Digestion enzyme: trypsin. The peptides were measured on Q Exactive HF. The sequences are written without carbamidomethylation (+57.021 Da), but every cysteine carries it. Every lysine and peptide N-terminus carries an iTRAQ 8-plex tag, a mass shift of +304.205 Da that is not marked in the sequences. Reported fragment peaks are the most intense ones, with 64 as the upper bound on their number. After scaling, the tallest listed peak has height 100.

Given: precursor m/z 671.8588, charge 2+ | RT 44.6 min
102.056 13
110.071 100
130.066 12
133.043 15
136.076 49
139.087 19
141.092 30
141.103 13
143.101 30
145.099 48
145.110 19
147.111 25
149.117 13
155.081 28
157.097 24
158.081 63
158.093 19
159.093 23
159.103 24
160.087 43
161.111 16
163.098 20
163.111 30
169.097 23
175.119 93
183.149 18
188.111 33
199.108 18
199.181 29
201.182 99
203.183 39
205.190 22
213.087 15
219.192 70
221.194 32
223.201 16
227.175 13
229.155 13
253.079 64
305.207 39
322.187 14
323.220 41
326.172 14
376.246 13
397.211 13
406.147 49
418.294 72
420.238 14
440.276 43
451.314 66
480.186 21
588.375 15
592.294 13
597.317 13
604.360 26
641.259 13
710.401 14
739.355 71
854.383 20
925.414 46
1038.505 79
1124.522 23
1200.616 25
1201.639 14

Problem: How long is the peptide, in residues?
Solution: Number of residues: 9.

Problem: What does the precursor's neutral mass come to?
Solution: Neutral mass = 2 × (m/z − 1.00728) = 1341.703 Da.

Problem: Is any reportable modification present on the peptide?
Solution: None.

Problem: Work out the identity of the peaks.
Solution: 175.119 y1, 739.355 y6, 854.383 y7, 925.414 y8, 418.294 b1, 604.360 b3, 158.093 y1-NH3, 133.043 C(cam) immonium

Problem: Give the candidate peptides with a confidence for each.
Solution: LADFGSCLR - 99%

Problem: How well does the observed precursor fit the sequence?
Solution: From the calculated m/z, 671.8582, an error of +0.9 ppm follows.